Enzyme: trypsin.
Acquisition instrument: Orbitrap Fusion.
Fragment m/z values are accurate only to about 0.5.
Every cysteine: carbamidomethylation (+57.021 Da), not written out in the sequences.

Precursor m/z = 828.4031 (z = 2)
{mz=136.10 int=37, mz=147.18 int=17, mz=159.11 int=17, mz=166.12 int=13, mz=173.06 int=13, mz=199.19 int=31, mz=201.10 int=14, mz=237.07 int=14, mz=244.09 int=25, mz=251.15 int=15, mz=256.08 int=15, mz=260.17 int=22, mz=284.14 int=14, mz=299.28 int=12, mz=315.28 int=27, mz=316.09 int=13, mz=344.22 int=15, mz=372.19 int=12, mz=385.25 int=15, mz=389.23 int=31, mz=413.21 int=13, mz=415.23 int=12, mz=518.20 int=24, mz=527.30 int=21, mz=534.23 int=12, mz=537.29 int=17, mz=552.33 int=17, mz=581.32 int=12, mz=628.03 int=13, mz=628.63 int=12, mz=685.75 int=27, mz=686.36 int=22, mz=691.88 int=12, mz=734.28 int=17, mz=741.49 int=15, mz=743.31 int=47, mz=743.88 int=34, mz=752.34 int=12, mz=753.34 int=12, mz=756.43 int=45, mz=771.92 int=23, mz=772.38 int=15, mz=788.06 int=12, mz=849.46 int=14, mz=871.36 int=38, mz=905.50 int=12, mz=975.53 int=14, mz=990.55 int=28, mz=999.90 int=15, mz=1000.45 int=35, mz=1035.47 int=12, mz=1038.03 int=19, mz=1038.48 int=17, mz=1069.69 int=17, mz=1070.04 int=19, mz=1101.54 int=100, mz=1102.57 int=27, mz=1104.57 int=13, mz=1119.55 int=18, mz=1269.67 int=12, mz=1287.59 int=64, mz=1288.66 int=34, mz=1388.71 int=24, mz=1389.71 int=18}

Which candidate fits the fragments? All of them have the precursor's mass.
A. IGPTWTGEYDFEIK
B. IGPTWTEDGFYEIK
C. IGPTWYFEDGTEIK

B fits best. b and y ions matched in the spectrum: 9 for A, 13 for B and 8 for C.

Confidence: secure, 99%
Fragment assignments: {"147.18": "y1", "260.17": "y2", "389.23": "y3", "552.33": "y4", "756.43": "y6", "871.36": "y7", "1000.45": "y8", "1101.54": "y9", "1287.59": "y10", "1388.71": "y11", "743.31": "y12^2+", "771.92": "y13^2+", "1104.57": "b10", "372.19": "y3-17", "537.29": "b5-18", "527.30": "a5", "136.10": "imm Y", "159.11": "imm W", "1102.57": "y9 isotope", "1288.66": "y10 isotope", "1389.71": "y11 isotope"}